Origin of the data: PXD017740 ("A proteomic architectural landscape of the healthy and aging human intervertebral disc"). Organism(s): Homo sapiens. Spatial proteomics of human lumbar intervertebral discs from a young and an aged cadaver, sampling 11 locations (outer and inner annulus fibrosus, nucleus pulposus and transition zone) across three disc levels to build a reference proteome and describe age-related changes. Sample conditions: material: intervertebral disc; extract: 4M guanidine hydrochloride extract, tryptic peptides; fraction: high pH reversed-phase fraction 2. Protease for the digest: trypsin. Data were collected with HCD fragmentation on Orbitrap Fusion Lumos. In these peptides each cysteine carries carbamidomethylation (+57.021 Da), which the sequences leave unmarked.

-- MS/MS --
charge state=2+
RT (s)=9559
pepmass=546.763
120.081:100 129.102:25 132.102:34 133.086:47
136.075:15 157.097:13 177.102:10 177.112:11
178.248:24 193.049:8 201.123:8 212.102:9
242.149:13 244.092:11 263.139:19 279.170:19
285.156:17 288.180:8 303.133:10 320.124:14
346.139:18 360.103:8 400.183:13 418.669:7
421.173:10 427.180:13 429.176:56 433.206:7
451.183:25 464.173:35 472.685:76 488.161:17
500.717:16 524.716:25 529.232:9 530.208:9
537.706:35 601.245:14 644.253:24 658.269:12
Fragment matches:
- y1+, 132.102
- y2+, 279.170
- b1+, 157.097
- b2+, 285.156
- b3+, 400.183
- b5+, 644.253
- a1+, 129.102
- int DED, 360.103
- int DLGF, 433.206
- int QDED, 488.161
- Imm-F, 120.081
Proposed peptide: [+43.0058]-LQDEDLGFL, 0.90
Modified residues: carbamylation on the N-terminus; Molecular formula: C48H73N11O18; Theoretical neutral mass: 1091.5135 Da; Matched intensity: 33%; Bond coverage: 6 of 8; Protein match: Complement factor B (CFB, P00751); Taxon: Homo sapiens; Precursor neutral mass: 1091.511 Da; Order taken from the database: E4-D5, L6-G7